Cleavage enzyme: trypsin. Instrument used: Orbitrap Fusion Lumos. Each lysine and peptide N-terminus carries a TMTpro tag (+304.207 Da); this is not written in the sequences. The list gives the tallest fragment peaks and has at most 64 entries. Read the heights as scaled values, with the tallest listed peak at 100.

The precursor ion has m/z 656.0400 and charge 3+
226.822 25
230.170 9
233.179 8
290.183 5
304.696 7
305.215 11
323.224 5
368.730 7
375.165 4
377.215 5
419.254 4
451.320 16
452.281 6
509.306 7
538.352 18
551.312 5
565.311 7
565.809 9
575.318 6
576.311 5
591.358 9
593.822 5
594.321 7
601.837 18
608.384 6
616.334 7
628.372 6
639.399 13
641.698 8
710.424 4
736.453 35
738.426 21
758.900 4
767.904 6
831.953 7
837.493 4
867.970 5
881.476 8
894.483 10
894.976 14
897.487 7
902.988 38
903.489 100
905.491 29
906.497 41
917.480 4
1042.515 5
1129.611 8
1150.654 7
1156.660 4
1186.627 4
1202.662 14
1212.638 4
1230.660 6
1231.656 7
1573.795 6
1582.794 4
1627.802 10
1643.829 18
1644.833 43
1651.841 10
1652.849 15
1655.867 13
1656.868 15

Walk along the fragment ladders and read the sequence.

The 3+ precursor ion, m/z 656.0400, has neutral mass 1965.098 Da.

Take water plus a proton (19.018) as the start and read the y series from the C-terminus:
y1 451.320: +432.302 = K(+304.21)
y2 538.352: +87.032 = S
y3 639.399: +101.047 = T
y4 736.453: +97.054 = P
y5 837.493: +101.040 = T
From the final y ion to the whole peptide (MH+): 1128.61 = a gap that this step does not resolve

b ions, from the N-terminus, starting at a proton (1.007):
b1 452.281: +451.274 = F with the terminal +304.21
b2 608.384: +156.103 = R
b? 1129.611: +521.227 = a gap that this step does not resolve
b? 1230.660: +101.049 = T

From these steps alone: FR<gap 521.227>TPTSK.

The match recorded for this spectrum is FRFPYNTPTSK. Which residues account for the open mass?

521.227 = FPYN (calculated 521.227)
Its calculated mass is 1965.097 Da, and the precursor gives 1965.098.

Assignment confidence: confident, 99%
Assignments: 736.453 [y4+]; 738.426 [b3-NH3+]; 538.352 [y2+]; 451.320 [y1+]; 1202.662 [a7+]; 639.399 [y3+]; 305.215 [tag ion]; 591.358 [b2-NH3+]; 565.809 [b6++ iso1]; 1129.611 [b6+]; 1231.656 [b7+ iso1]; 565.311 [b6++]; 304.696 [b2++]; 368.730 [y4++]; 1230.660 [b7+]; 452.281 [b1+]; 608.384 [b2+]; 837.493 [y5+]; 1212.638 [b7-H2O+]; 419.254 [y5++]; 375.165 [internal-PYN]